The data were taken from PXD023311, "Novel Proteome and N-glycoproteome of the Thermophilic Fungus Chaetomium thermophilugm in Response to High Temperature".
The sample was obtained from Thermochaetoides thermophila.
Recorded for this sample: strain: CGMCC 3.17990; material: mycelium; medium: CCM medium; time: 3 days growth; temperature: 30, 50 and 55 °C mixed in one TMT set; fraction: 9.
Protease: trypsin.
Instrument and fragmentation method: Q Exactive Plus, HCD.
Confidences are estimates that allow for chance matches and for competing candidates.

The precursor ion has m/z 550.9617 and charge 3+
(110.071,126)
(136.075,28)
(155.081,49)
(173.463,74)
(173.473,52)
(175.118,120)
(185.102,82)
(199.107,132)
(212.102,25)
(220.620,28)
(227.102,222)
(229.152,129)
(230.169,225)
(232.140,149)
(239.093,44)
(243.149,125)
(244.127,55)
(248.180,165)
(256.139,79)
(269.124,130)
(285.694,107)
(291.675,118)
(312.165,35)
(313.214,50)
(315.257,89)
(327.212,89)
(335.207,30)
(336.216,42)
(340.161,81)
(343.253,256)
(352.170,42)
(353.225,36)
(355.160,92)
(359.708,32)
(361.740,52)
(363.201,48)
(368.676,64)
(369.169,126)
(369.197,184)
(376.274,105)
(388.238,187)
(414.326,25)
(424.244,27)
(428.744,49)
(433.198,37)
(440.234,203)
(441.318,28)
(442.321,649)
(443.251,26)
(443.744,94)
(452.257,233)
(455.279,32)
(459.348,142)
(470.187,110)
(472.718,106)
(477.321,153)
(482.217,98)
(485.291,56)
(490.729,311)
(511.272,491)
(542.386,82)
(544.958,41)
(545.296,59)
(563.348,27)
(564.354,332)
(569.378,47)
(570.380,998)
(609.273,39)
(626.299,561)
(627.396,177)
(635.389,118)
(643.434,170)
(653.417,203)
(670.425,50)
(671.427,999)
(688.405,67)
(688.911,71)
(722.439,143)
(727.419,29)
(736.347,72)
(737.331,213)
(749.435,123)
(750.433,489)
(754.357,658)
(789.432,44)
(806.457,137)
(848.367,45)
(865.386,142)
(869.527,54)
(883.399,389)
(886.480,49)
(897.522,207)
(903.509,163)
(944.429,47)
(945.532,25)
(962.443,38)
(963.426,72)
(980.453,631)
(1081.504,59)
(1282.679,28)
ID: (+229.16)-IVQTPEQDAAHGR 0.99
PTMs: a TMT 6/10/11-plex tag on the N-terminus | Monoisotopic mass: 1649.8688 Da | Precursor mass error: -3.4 ppm | Cleavages seen: 12 of 12 | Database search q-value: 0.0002 | Species: Chaetomium thermophilum | Neutral mass: 1649.863 Da | Residues whose order the peaks leave open: none
Matched peaks: 110.07 [H immonium], 175.12 [y1], 185.10 [y3++], 199.11 [TP internal], 220.62 [y4++], 227.10 [PE internal], 230.17 [whole tag], 232.14 [y2], 256.14 [y5++], 315.26 [a1], 343.25 [b1], 352.17 [y3-NH3], 355.16 [PEQ internal], 368.68 [y7-H2O++], 369.17 [y7-NH3++], 369.20 [y3], 414.33 [a2], 433.20 [y8-H2O++], 440.23 [y4], 442.32 [b2], 470.19 [PEQD internal], 482.22 [y9-NH3++], 490.73 [y9++], 511.27 [y5], 542.39 [a3], 544.96 [prec-H2O+++], 545.30 [prec-H2O+++ 13C], 570.38 [b3], 609.27 [y6-NH3], 626.30 [y6], 643.43 [a4], 653.42 [b4-H2O], 671.43 [b4], 736.35 [y7-H2O], 737.33 [y7-NH3], 754.36 [y7], 865.39 [y8-H2O], 869.53 [a6], 883.40 [y8], 897.52 [b6], 962.44 [y9-H2O], 963.43 [y9-NH3], 980.45 [y9], 1081.50 [y10], 1282.68 [b10]
Likely interfering peptide: (+229.16)-ASPPPAPGNASTK(+229.16) (3+), giving 376.27 [y1], 388.24 [b2], 477.32 [y2], 485.29 [b3], 564.35 [y3], 635.39 [y4], 749.44 [y5], 750.43 [b6], 806.46 [y6], 903.51 [y7]